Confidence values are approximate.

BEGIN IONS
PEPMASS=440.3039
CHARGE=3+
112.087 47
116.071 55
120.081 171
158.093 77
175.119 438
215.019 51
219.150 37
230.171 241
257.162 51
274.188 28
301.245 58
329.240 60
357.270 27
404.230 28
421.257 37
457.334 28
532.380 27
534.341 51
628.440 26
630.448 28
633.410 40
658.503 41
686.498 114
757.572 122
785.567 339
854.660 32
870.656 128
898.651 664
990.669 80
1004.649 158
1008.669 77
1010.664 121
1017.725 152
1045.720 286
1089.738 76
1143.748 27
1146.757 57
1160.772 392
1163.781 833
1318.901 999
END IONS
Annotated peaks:
112.09	Imm-R-NH3
120.08	Imm-F
158.09	y1-NH3
175.12	y1
230.17	intact tag
257.16	y2-NH3
274.19	y2
301.25	a1
329.24	b1
404.23	y3-NH3
421.26	y3
457.33	int(K(tmt)V)
534.34	y4
633.41	y5
658.50	a2
686.50	b2
757.57	a3
785.57	b3
870.66	a4
898.65	b4
990.67	y6
1017.73	a5
1045.72	b5
1318.90	precursor
Top candidate: (tmt)-VK(tmt)VLFVR
Chance of being right: 0.99
Mods: a TMT 6/10/11-plex tag on the N-terminus and a TMT 6/10/11-plex tag on K2
Elemental formula: C58[13C]8H113N13[15N]2O12
Theoretical neutral mass: 1317.8902 Da
Matched intensity: 68%
Bonds covered: 6 of 6
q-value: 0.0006
Order not shown by the fragments: none

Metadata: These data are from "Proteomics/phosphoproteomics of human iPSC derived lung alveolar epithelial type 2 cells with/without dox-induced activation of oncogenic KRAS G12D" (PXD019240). The biological material was derived from Homo sapiens. The sample: strain: iPSC line with NKX2-1 GFP and SFTPC tdTomato reporters; material: iPSC-derived alveolar epithelial type 2 cells; genotype: doxycycline-inducible KRAS G12D in AAVS1; extract: whole proteome; tmt mix: doxycycline vs vehicle. Proteolysis: trypsin. The instrument was Q Exactive HF-X. Multiply charged fragments may be listed at their singly charged m/z, since the data were charge-deconvoluted.